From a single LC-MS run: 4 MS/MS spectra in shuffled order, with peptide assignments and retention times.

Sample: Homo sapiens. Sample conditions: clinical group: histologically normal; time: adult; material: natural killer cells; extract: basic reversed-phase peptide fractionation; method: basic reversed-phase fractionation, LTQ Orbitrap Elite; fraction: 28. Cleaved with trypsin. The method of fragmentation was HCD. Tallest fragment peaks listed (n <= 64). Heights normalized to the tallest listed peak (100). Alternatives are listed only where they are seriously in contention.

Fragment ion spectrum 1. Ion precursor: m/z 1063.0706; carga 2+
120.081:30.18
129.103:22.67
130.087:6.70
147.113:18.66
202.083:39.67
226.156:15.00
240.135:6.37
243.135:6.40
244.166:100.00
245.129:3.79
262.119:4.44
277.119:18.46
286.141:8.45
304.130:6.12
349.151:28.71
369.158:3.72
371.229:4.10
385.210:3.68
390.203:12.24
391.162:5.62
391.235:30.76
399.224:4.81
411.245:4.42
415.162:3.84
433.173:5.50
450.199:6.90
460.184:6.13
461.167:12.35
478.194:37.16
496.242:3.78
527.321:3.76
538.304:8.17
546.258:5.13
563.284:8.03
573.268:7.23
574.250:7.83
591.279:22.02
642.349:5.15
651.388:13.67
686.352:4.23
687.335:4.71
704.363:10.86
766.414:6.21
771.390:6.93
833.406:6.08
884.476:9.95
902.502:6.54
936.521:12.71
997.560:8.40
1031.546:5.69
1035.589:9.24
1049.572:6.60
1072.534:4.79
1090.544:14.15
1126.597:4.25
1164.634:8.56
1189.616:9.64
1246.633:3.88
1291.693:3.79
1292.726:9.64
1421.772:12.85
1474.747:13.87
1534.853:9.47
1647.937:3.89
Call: SNFELLEKEVGLDLFFPK (prob. 0.99)
Labelled peaks:
120.081:30.18 imm F
129.103:22.67 y1-18
130.087:6.70 y1-17
147.113:18.66 y1
202.083:39.67 b2
226.156:15.00 y2-18
240.135:6.37 none
243.135:6.40 int. EL
244.166:100.00 y2
245.129:3.79 int. FP
262.119:4.44 int. NF
277.119:18.46 int. FE
286.141:8.45 int. EVG
304.130:6.12 none
349.151:28.71 b3
369.158:3.72 none
371.229:4.10 int. LEK
385.210:3.68 int. VGLD
390.203:12.24 int. FEL
391.162:5.62 int. NFE
391.235:30.76 y3
399.224:4.81 int. EVGL
411.245:4.42 none
415.162:3.84 none
433.173:5.50 none
450.199:6.90 a4
460.184:6.13 b4-18
461.167:12.35 b4-17
478.194:37.16 b4
496.242:3.78 none
527.321:3.76 none
538.304:8.17 y4
546.258:5.13 none
563.284:8.03 a5
573.268:7.23 b5-18
574.250:7.83 b5-17
591.279:22.02 b5
642.349:5.15 none
651.388:13.67 y5
686.352:4.23 b6-18
687.335:4.71 b6-17
704.363:10.86 b6
766.414:6.21 y6
771.390:6.93 none
833.406:6.08 b7
884.476:9.95 none
902.502:6.54 none
936.521:12.71 y8
997.560:8.40 none
1031.546:5.69 none
1035.589:9.24 y9
1049.572:6.60 none
1072.534:4.79 b9-18
1090.544:14.15 b9
1126.597:4.25 none
1164.634:8.56 y10
1189.616:9.64 b10
1246.633:3.88 b11
1291.693:3.79 none
1292.726:9.64 y11
1421.772:12.85 y12
1474.747:13.87 b13
1534.853:9.47 y13
1647.937:3.89 y14
tR = 76.1 min

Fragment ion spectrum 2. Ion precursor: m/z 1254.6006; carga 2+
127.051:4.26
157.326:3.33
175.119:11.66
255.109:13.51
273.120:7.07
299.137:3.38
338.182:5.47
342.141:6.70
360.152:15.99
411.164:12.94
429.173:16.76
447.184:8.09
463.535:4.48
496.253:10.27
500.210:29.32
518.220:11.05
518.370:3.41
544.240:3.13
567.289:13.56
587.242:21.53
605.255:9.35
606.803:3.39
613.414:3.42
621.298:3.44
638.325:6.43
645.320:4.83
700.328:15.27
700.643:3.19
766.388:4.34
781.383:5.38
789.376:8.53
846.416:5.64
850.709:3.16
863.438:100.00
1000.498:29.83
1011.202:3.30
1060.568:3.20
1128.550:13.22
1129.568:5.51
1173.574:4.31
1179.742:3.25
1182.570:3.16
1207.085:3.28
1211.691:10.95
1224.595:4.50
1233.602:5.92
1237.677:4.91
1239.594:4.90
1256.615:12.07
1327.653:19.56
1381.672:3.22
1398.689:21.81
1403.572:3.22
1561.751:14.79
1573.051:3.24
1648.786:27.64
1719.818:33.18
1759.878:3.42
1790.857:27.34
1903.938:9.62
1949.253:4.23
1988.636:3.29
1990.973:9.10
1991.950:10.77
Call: (carb)-TQSSASLAASYAAQQHPQAAASYR (prob. 0.99)
Labelled peaks:
127.051:4.26 none
157.326:3.33 none
175.119:11.66 y1
255.109:13.51 b2-18
273.120:7.07 b2
299.137:3.38 none
338.182:5.47 y2
342.141:6.70 b3-18
360.152:15.99 b3
411.164:12.94 none
429.173:16.76 b4-18
447.184:8.09 b4
463.535:4.48 none
496.253:10.27 y4
500.210:29.32 b5-18
518.220:11.05 b5
518.370:3.41 none
544.240:3.13 none
567.289:13.56 y5
587.242:21.53 b6-18
605.255:9.35 b6
606.803:3.39 none
613.414:3.42 none
621.298:3.44 y6-17
638.325:6.43 y6
645.320:4.83 none
700.328:15.27 b7-18
700.643:3.19 none
766.388:4.34 y7
781.383:5.38 y14^2
789.376:8.53 b8
846.416:5.64 y8-17
850.709:3.16 none
863.438:100.00 y8
1000.498:29.83 y9
1011.202:3.30 none
1060.568:3.20 none
1128.550:13.22 y10
1129.568:5.51 none
1173.574:4.31 y23-18^2
1179.742:3.25 none
1182.570:3.16 y23^2
1207.085:3.28 none
1211.691:10.95 none
1224.595:4.50 none
1233.602:5.92 none
1237.677:4.91 none
1239.594:4.90 y11-17
1256.615:12.07 y11
1327.653:19.56 y12
1381.672:3.22 y13-17
1398.689:21.81 y13
1403.572:3.22 none
1561.751:14.79 y14
1573.051:3.24 none
1648.786:27.64 y15
1719.818:33.18 y16
1759.878:3.42 none
1790.857:27.34 y17
1903.938:9.62 y18
1949.253:4.23 none
1988.636:3.29 none
1990.973:9.10 y19
1991.950:10.77 none
tR = 38.3 min

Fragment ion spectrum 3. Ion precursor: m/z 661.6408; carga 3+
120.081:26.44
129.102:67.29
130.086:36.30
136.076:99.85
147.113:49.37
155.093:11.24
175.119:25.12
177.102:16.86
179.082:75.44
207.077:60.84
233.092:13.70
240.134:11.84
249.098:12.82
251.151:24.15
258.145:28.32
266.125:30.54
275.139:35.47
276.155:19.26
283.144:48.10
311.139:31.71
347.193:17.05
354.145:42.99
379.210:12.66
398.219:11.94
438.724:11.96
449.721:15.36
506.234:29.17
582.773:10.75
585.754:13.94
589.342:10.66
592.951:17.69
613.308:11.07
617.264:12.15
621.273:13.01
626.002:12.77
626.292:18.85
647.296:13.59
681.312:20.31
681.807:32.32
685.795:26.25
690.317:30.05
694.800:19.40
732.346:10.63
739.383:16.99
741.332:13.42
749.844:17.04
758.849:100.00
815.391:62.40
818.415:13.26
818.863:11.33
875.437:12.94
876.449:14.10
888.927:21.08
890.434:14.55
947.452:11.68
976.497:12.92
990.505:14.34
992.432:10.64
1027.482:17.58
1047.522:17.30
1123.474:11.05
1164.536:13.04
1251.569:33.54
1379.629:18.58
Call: (carb)-YFLHQSHEEREHAEK (prob. 0.99)
Labelled peaks:
120.081:26.44 imm F
129.102:67.29 y1-18
130.086:36.30 y1-17
136.076:99.85 imm Y
147.113:49.37 y1
155.093:11.24 none
175.119:25.12 none
177.102:16.86 none
179.082:75.44 a1
207.077:60.84 b1
233.092:13.70 none
240.134:11.84 none
249.098:12.82 none
251.151:24.15 int. LH
258.145:28.32 y2-18
266.125:30.54 int. HQ
275.139:35.47 none
276.155:19.26 y2
283.144:48.10 none
311.139:31.71 none
347.193:17.05 y3
354.145:42.99 b2
379.210:12.66 int. LHQ
398.219:11.94 int. FLH
438.724:11.96 none
449.721:15.36 y7^2
506.234:29.17 y12^3
582.773:10.75 y9^2
585.754:13.94 none
589.342:10.66 none
592.951:17.69 y14^3
613.308:11.07 none
617.264:12.15 none
621.273:13.01 none
626.002:12.77 none
626.292:18.85 y10^2
647.296:13.59 none
681.312:20.31 y11-18^2
681.807:32.32 y11-17^2
685.795:26.25 none
690.317:30.05 y11^2
694.800:19.40 none
732.346:10.63 b5
739.383:16.99 none
741.332:13.42 b11-18^2
749.844:17.04 y12-18^2
758.849:100.00 y12^2
815.391:62.40 y13^2
818.415:13.26 none
818.863:11.33 b12^2
875.437:12.94 none
876.449:14.10 none
888.927:21.08 y14^2
890.434:14.55 none
947.452:11.68 none
976.497:12.92 none
990.505:14.34 none
992.432:10.64 none
1027.482:17.58 y8
1047.522:17.30 none
1123.474:11.05 none
1164.536:13.04 y9
1251.569:33.54 y10
1379.629:18.58 y11
tR = 20.4 min

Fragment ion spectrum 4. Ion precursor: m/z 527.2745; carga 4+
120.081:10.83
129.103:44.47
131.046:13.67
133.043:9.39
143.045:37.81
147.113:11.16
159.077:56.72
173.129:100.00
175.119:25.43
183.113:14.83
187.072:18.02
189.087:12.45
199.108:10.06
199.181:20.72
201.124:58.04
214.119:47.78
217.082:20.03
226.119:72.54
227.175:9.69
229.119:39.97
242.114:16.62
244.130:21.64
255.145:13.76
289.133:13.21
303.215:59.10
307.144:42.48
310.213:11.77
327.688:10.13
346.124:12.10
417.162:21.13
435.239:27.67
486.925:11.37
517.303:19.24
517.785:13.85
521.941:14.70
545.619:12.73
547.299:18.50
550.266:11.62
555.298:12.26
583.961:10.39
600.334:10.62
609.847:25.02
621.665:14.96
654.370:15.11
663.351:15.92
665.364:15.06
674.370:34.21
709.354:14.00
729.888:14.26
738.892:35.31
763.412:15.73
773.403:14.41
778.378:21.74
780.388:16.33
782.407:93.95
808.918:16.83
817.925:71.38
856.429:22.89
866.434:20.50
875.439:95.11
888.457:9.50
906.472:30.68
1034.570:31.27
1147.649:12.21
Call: (carb)-SLLDASEEAIKKDLDKC(cam)K (prob. 0.99)
Labelled peaks:
120.081:10.83 none
129.103:44.47 y1-18
131.046:13.67 b1
133.043:9.39 imm C(cam)
143.045:37.81 none
147.113:11.16 y1
159.077:56.72 int. AS
173.129:100.00 none
175.119:25.43 none
183.113:14.83 none
187.072:18.02 int. DA
189.087:12.45 int. SE-28
199.108:10.06 none
199.181:20.72 int. LL-28
201.124:58.04 int. LD-28
214.119:47.78 none
217.082:20.03 int. SE
226.119:72.54 b2-18
227.175:9.69 int. LL
229.119:39.97 int. LD
242.114:16.62 none
244.130:21.64 b2
255.145:13.76 none
289.133:13.21 y2-18
303.215:59.10 none
307.144:42.48 y2
310.213:11.77 none
327.688:10.13 none
346.124:12.10 int. SEE
417.162:21.13 int. ASEE
435.239:27.67 y3
486.925:11.37 none
517.303:19.24 none
517.785:13.85 y8^2
521.941:14.70 y13^3
545.619:12.73 y14^3
547.299:18.50 none
550.266:11.62 y4
555.298:12.26 none
583.961:10.39 y15^3
600.334:10.62 none
609.847:25.02 y10^2
621.665:14.96 none
654.370:15.11 none
663.351:15.92 y5
665.364:15.06 y11-18^2
674.370:34.21 y11^2
709.354:14.00 none
729.888:14.26 y12-18^2
738.892:35.31 y12^2
763.412:15.73 none
773.403:14.41 y13-18^2
778.378:21.74 y6
780.388:16.33 none
782.407:93.95 y13^2
808.918:16.83 y14-18^2
817.925:71.38 y14^2
856.429:22.89 none
866.434:20.50 y15-18^2
875.439:95.11 y15^2
888.457:9.50 y7-18
906.472:30.68 y7
1034.570:31.27 y8
1147.649:12.21 y9
tR = 58.4 min